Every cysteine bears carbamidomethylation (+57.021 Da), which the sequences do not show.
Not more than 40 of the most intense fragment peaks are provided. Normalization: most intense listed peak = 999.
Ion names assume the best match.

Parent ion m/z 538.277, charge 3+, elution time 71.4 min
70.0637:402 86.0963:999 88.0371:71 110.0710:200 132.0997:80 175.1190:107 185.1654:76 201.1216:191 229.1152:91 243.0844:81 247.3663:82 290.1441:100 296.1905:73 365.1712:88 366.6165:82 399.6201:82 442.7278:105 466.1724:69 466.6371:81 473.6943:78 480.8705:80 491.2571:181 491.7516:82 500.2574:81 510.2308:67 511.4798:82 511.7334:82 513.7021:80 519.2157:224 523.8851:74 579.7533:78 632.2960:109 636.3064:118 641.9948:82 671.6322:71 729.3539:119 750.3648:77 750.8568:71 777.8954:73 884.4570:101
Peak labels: {"86.0963": "imm L/I", "70.0637": "imm P", "519.2157": "y4", "110.0710": "imm H", "201.1216": "a2", "491.2571": "b8^2", "729.3539": "y6", "636.3064": "y10^2", "632.2960": "y5", "175.1190": "y1", "442.7278": "b7^2", "884.4570": "b7", "290.1441": "y2", "229.1152": "b2", "579.7533": "y9^2", "750.3648": "y12^2"}
Likeliest peptide: LDLLHYEPLNDDR
Confidence: good, 90%
Next best: none
Mods: none
Elemental formula: C71H109N19O24
Calculated mass: 1611.7893 Da
Protein's organism: Haloferax mediterranei

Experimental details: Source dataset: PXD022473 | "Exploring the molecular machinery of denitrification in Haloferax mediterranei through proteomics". Sample species: Haloferax mediterranei ATCC 33500. Sample details: strain: R-4 (ATCC 33500); material: membrane fraction (detergent micelles); genotype: wild type; treatment: anaerobic with 50 mM nitrate (denitrifying); time: 6 days anaerobic incubation; medium: 20% salt water with 0.5% yeast extract; extract: Triton X-100 solubilised membrane proteins; method: reversed-phase peptide LC, positive ESI QTOF, Auto MS/MS. Enzymatic digestion was performed using trypsin. Ions fragmented via CID.